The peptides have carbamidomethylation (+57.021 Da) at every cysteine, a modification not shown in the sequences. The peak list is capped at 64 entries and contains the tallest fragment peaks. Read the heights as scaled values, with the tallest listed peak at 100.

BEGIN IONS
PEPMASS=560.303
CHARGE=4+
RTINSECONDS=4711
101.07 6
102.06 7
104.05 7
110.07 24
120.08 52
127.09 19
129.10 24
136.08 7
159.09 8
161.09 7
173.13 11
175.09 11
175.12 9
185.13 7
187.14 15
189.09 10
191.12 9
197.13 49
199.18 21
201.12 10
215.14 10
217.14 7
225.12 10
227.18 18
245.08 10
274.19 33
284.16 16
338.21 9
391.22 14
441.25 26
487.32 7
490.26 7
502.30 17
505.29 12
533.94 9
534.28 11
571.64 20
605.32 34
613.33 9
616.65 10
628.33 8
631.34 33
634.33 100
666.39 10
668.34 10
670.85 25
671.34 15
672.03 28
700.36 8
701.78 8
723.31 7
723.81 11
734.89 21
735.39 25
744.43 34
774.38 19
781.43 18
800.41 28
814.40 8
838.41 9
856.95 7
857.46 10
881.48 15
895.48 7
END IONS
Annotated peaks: 101.07 imm(Q); 102.06 imm(E); 104.05 imm(M); 110.07 imm(H); 161.09 ST-CO internal; 173.13 LS-CO internal; 175.12 y1+; 187.14 TI-CO internal; 189.09 ST internal; 197.13 a2+; 199.18 LL-CO internal; 201.12 LS internal; 215.14 TI internal; 225.12 b2+; 227.18 LL internal; 274.19 y2+; 338.21 b3+; 441.25 y7++; 490.26 y12+++; 502.30 y4+; 505.29 y8++; 533.94 y13+++; 534.28 y13+++ 13C; 571.64 y14+++; 605.32 y15+++; 613.33 y10++; 631.34 y5+; 634.33 y16+++; 670.85 y11++; 672.03 y17+++; 734.89 y12++; 735.39 y12++ 13C; 744.43 y6+; 800.41 y13++; 856.95 y14++; 857.46 y14++ 13C; 881.48 y7+
Match: (pyro)-QLLSTIMKDSEKHIEVEVR
Reliability: very high, 99%
Molecular formula: C97H164N26O32S
Calculated monoisotopic mass: 2237.1726 Da
Intensity explained: 68%
Backbone bonds with an ion: 15 of 18
Protein: Nucleolar protein 11 (NOL11, Q9H8H0)
Location: 400-418
Taxon: Homo sapiens

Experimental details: Organism of origin: Homo sapiens. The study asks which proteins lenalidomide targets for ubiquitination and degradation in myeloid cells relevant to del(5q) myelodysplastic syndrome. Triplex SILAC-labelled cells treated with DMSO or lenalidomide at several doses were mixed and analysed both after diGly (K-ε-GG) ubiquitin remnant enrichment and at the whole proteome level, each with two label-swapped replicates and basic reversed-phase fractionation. Conditions of this sample: extract: whole proteome; method: triplex SILAC (light/medium/heavy), basic reversed-phase fractionation, Q Exactive; silac mix: light DMSO, medium lenalidomide 1 uM, heavy lenalidomide 10 uM; fraction: 11. Cleaved with trypsin. Peptides were fragmented with HCD.